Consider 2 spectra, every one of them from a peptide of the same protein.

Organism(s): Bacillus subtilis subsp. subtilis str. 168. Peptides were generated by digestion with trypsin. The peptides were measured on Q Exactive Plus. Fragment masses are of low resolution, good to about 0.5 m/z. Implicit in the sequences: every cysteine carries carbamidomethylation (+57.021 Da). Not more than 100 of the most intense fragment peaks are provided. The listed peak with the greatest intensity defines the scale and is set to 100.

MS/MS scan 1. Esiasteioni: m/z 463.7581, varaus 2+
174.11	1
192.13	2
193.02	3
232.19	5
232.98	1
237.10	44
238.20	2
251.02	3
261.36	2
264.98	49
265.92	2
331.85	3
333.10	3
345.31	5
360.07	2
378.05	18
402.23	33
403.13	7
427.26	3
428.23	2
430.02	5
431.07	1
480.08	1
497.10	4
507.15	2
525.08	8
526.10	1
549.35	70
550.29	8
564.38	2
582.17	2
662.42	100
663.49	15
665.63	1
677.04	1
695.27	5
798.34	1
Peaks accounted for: 232.19 = y2; 237.10 = a2; 264.98 = b2; 331.85 = y6++; 345.31 = y3; 360.07 = b3-H2O; 378.05 = b3; 402.23 = y4; 403.13 = y4 iso1; 525.08 = b4; 526.10 = b4 iso1; 549.35 = y5; 550.29 = y5 iso1; 662.42 = y6; 663.49 = y6 iso1; 695.27 = b6
Proposed peptide: TYIFGIGR - 99%

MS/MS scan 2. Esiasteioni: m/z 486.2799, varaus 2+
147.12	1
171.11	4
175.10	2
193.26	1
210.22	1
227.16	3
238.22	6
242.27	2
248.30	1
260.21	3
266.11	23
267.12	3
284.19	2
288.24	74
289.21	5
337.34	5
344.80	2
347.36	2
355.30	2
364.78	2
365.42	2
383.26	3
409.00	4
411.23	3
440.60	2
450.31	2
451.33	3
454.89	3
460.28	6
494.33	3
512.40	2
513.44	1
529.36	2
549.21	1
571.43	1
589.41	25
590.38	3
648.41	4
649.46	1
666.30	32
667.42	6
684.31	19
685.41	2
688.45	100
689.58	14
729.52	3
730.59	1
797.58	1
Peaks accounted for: 175.10 = y1; 266.11 = b2-H2O; 284.19 = b2; 288.24 = y2; 383.26 = b3; 409.00 = y7++; 460.28 = y4; 494.33 = b4-H2O; 589.41 = y5; 590.38 = y5 iso1; 666.30 = b6-H2O; 684.31 = b6; 685.41 = b6 iso1; 688.45 = y6; 689.58 = y6 iso1
Proposed peptide: [+42.0106]-LKVEGDLR - 85%; alternatively none of these - 15%

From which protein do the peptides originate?
Small ribosomal subunit protein uS13 (rpsM, P20282).

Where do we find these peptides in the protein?
TYIFGIGR (20-27), LKVEGDLR (63-70).

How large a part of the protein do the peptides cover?
Coverage 13% (16/121 residues).